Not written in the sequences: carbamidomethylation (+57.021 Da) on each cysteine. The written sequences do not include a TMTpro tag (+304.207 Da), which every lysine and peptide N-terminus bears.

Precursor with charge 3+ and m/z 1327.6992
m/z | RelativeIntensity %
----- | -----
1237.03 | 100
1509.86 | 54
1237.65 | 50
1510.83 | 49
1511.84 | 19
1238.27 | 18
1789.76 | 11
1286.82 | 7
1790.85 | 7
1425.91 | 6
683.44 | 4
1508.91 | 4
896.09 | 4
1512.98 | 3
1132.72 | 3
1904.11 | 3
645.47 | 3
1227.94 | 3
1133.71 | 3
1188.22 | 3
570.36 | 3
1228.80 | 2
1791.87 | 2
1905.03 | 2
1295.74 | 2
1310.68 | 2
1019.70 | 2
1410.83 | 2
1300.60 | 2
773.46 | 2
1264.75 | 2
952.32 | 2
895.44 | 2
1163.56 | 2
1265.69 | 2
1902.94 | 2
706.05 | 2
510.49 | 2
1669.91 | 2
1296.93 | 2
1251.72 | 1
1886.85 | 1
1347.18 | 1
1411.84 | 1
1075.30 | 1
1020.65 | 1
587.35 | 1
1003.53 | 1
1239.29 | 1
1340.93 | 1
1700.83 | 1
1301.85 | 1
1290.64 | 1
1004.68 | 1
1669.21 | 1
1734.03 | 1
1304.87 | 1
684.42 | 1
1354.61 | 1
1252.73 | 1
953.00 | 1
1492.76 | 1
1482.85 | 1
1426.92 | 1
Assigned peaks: 1188.22 = y21^2 | 1237.03 = y22^2 | 645.47 = b3 | 1019.70 = b6 | 1132.72 = b7 | 1295.74 = b8 | 1410.83 = b9 | 1509.86 = b10 | 1904.11 = b31^2 | 570.36 = y5-NH3 | 1789.76 = y16 or b29-NH3^2 | 1020.65 = b6+i | 1133.71 = b7+i | 1296.93 = b8+i | 1411.84 = b9+i | 1510.83 = b10+i
Peptide call: LLNPNYIYDVPPEFVIPLSEVTCETGETVVLR
Confidence: firm, 99%
Not ruled out: none
Calculated monoisotopic mass: 3980.0817 Da
Precursor error: -1.5 ppm
Share of listed intensity explained: 57%
Measured neutral mass: 3980.076 Da

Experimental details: This one is from Homo sapiens. Sample details: strain: HEK293A; material: cells; extract: streptavidin pulldown of biotinylated proteins; multiplexed conditions: Galphaq(Q209L)-TurboID, Galphaq(wild type)-TurboID, TurboID-CaaX control. The proteins underwent trypsin digestion. Note that the data were acquired on Orbitrap Fusion with CID fragmentation. Fragment tolerance: 0.5 m/z.